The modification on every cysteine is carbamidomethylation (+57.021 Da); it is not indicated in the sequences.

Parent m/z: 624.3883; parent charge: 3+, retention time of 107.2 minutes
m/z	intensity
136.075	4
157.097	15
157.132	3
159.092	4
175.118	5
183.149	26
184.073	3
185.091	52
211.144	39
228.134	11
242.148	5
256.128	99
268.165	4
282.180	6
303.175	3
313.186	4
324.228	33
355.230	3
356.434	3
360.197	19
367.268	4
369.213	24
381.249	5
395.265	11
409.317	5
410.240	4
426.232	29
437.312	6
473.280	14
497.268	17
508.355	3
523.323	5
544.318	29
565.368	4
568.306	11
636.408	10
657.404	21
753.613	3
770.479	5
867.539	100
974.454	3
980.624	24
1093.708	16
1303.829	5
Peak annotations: 175.118 (y1 +R), 303.175 (y3 +AG), 360.197 (y4 +G), 473.280 (y5 +L), 544.318 (y6 +A), 657.404 (y7 +L), 770.479 (y8 +L), 867.539 (y9 +P), 980.624 (y10 +L), 1093.708 (y11 +L), 1303.829 (y13 +PL), 185.091 (b2 +[+27.9949]-GV), 256.128 (b3 +A), 369.213 (b4 +L), 426.232 (b5 +G), 497.268 (b6 +A), 568.306 (b7 +A), 157.097 (a2), 228.134 (a3), 183.149 (internal PL-CO), 211.144 (internal PL), 242.148 (internal ALG), 282.180 (internal APL), 313.186 (internal ALGA), 324.228 (internal PLL), 355.230 (internal LALG), 395.265 (internal APLL), 437.312 (internal PLLL), 565.368 (internal PLLALG)
Potential peptides: {"[+27.9949]-GVALGAAPLLLPLLALGAGR": "90%"}
Calculated monoisotopic mass: 1870.1404 Da | Precursor mass error: +1.4 ppm | Bonds covered: 16 of 19 | Source protein: Uncharacterized protein (PTTT1_LOCUS9473, A0A8J9SXT2) | Protein positions: 189-208 | Species: Phaeodactylum tricornutum | Order taken from the database: G1-V2, P8-L9, A18-G19

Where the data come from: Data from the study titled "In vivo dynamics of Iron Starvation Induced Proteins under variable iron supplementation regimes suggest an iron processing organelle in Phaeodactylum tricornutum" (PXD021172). The analysed material came from Phaeodactylum tricornutum. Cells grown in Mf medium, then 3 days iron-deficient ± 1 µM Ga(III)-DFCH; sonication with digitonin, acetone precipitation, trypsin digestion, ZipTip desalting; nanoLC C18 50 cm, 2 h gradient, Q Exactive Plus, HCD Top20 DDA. Digested with trypsin. The peptides were measured on Q Exactive Plus.